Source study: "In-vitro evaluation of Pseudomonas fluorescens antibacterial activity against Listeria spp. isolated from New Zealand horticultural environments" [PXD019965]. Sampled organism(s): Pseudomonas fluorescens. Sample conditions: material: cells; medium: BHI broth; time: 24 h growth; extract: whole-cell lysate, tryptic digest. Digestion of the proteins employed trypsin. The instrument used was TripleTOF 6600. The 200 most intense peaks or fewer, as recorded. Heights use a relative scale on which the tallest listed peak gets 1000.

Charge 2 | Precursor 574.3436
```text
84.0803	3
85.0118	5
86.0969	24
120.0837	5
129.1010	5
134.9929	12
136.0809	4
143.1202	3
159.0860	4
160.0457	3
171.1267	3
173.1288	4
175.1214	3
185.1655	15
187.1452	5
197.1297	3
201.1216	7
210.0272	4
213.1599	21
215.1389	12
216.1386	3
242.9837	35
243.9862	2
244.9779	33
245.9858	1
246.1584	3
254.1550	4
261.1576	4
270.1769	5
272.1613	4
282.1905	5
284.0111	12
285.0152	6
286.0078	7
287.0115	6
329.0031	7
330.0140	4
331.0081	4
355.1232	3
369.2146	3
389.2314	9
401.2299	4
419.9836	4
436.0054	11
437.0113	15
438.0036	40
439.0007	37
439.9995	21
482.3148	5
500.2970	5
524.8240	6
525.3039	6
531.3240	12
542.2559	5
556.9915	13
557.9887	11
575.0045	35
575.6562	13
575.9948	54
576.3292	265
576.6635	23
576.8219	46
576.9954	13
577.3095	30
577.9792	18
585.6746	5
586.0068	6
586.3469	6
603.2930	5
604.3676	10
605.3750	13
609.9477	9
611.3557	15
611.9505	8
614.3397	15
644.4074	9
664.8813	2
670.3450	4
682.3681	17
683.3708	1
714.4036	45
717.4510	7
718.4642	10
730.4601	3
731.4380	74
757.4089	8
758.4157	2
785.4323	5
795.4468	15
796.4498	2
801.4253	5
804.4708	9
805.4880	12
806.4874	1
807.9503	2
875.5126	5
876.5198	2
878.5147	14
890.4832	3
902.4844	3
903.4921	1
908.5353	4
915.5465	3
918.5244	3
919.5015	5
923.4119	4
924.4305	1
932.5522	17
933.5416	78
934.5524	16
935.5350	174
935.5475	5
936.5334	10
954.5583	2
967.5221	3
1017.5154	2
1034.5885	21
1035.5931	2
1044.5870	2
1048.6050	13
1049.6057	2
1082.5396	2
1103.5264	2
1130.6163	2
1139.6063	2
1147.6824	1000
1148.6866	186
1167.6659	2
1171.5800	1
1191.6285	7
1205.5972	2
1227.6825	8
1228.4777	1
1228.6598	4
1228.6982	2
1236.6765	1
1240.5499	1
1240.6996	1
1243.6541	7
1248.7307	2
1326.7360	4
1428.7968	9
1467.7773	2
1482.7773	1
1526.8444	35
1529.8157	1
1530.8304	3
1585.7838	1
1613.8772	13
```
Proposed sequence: VLGFSLVEKR (very high)
Modified residues: none | Calculated mass: 1146.6761 Da | Error: -3.0 ppm | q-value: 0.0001 | Residues the ladder does not order: V7-K9
Fragment ions:
- 84.0803: imm. K-NH3
- 86.0969: imm. L/I
- 120.0837: imm. F
- 175.1214: y1
- 185.1655: a2
- 213.1599: b2
- 270.1769: b3
- 531.3240: y4
- 644.4074: y5
- 714.4036: y6-NH3
- 731.4380: y6
- 878.5147: y7
- 935.5350: y8
- 936.5334: y8 M+1
- 1048.6050: y9
- 1049.6057: y9 M+1
- 1147.6824: prec
- 1148.6866: prec M+1